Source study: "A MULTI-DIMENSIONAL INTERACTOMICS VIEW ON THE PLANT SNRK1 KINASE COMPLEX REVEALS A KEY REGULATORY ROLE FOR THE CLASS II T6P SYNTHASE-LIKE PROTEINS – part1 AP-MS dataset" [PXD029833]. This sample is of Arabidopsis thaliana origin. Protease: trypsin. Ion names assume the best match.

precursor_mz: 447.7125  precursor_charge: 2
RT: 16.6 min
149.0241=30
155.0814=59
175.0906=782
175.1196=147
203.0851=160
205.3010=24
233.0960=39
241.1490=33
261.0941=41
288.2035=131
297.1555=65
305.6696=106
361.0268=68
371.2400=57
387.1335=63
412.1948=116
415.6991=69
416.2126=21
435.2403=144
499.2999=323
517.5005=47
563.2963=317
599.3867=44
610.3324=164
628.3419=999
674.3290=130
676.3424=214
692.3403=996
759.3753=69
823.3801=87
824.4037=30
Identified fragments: {"175.12": "y1", "288.20": "y2", "435.24": "y3", "563.30": "y4", "692.34": "y5", "823.38": "y6", "412.19": "y6^2", "203.09": "b2", "371.24": "y3-CH4SO", "499.30": "y4-CH4SO", "628.34": "y5-CH4SO", "674.33": "y5-H2O", "175.09": "a2"}
ID: AMEQM[Oxidation]LR (0.99)
Modified residues: oxidation on M5; Formula: C35H63N11O12S2; Monoisotopic mass: 893.4099 Da; Error: +0.6 ppm; Intensity explained: 79%; Cleavages seen: 6 of 6; From protein: Probable alpha,alpha-trehalose-phosphate synthase [UDP-forming] 7 (TPS7, Q9LMI0); Residues: 353-359; Species: Arabidopsis thaliana; Measured neutral mass: 893.410 Da; Termini: one end was not made by the enzyme